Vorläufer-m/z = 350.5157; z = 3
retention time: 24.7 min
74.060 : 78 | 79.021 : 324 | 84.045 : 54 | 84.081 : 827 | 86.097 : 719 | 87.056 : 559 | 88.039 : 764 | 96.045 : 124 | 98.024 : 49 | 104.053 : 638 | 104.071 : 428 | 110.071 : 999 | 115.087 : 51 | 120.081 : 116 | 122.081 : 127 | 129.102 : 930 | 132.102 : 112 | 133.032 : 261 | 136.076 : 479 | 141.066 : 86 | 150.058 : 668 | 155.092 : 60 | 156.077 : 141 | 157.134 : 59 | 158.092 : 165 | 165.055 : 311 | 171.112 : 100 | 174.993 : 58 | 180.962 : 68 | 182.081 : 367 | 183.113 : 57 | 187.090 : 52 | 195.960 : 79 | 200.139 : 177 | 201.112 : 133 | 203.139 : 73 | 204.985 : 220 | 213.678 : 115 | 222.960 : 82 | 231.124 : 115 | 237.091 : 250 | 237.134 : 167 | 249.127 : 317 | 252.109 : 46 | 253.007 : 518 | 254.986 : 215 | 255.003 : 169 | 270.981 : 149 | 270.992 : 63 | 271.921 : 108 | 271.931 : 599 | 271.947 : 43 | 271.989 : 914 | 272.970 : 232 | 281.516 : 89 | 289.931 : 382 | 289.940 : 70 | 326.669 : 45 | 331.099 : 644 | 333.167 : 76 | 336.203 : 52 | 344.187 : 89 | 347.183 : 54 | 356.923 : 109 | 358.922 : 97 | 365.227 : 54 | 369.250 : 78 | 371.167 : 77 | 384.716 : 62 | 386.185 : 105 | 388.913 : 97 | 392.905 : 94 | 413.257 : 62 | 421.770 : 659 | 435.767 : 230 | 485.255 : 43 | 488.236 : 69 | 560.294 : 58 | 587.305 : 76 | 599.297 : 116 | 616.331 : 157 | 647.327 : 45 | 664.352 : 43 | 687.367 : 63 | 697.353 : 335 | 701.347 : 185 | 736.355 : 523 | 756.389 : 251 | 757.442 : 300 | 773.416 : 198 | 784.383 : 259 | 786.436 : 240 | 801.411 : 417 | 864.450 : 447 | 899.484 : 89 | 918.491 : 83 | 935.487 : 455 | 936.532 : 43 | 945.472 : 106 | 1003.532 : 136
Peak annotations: y1 (150.058) | y2 (249.127) | y3 (386.185) | y4 (485.255) | y5 (599.297) | y6 (736.355) | y7 (864.450) | y8 (935.487) | b6 (664.352) | b7 (801.411) | b6-NH3 (647.327) | b7-NH3 (784.383) | a1 (87.056) | a2 (158.092) | a7 (773.416) | internal VHV (336.203) | internal HNVH (488.236) | imm(K-NH3) (84.081) | imm(M) (104.053) | imm(H) (110.071)
Peptide candidates:
* NAKHNVHVM	99%
Elemental formula: C44H72N16O12S | Monoisotopic mass: 1048.5236 Da | Precursor mass error: +1.6 ppm | Backbone bonds with an ion: 8 of 8 | Protein: WD repeat-containing protein 13 (WDR13, Q9H1Z4) | Taxon: Homo sapiens | Order not shown by the fragments: none

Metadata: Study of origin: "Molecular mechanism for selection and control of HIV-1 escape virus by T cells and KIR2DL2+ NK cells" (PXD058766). Species in the dataset: Homo sapiens and Human immunodeficiency virus 1. Recorded for this sample: strain: CD4.221-C*12:02; material: B lymphoblastoid cells; treatment: HIV-1 NL4-3 PolV472A infection; genotype: virus Pol V472A mutant; time: 3 days post infection; extract: HLA class I peptides (W6/32 immunoprecipitation); fraction: odd fraction pool. The peptides were analyzed without enzymatic digestion. Mass spectrometer used: Q Exactive HF.